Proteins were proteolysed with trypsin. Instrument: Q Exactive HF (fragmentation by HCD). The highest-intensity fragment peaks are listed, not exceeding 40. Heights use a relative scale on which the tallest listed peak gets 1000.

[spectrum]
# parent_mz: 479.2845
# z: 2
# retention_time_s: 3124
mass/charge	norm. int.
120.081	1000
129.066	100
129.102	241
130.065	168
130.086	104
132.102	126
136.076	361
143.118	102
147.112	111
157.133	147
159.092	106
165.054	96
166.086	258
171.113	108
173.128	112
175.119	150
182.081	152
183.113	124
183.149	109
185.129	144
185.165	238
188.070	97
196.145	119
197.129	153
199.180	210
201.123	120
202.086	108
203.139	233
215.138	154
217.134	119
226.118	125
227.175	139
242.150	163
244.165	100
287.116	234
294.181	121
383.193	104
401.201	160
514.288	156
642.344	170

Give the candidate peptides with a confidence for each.
LADTLQILA 0.99

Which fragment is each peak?
157.133: a2; 185.129: b2; 203.139: y2; 383.193: b4-18; 401.201: b4; 514.288: b5; 642.344: b6

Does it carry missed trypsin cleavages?
Zero.

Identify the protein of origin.
Glutathione hydrolase 1 proenzyme (Ggt1, Q60928), residues 212 to 220.